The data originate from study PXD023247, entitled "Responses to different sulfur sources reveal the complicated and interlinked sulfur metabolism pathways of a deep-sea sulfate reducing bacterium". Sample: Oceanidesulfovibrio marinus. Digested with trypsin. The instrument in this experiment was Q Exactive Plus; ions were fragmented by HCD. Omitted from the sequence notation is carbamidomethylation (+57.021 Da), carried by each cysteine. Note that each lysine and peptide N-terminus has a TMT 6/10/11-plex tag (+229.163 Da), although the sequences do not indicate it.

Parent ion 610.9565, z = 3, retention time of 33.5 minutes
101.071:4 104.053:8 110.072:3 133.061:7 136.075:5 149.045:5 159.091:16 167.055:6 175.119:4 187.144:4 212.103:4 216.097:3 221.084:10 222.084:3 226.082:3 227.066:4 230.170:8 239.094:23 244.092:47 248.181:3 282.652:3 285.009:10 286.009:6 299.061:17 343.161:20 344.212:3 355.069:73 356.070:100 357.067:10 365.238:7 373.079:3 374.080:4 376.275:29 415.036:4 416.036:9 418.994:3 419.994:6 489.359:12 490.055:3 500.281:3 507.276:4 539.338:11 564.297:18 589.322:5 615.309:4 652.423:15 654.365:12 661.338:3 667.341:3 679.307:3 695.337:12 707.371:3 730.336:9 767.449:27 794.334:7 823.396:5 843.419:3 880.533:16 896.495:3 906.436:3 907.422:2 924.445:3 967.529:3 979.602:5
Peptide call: NYGMQTLDDEIM[Oxidation]R
Confidence: 90%
Also possible: nothing close
Modifications: oxidation on M12
Theoretical neutral mass: 1829.8491 Da
Bonds covered: 9 of 12
Protein match: Type IV pili twitching motility protein PilT (DQK91_14975, A0A6P1ZDP4)
Neutral mass: 1829.848 Da
Residues whose order the peaks leave open: D9-M12
Peaks accounted for:
101.071	imm(Q)
104.053	imm(M)
136.075	imm(Y)
175.119	y1
230.170	whole tag
344.212	b1
500.281	y4-CH4SO
507.276	b2
564.297	b3
615.309	y5-CH4SO
667.341	a4
679.307	y5
695.337	b4
730.336	y6-CH4SO
794.334	y6
823.396	b5
843.419	y7-CH4SO
906.436	b6-H2O
907.422	y7
924.445	b6
Apparently also in the isolation window: AGWYASAEIDYK [z=3] - y1 376.275, y2 539.338, y3 654.365, b4 707.371, y4 767.449, y5 896.495, y6 967.529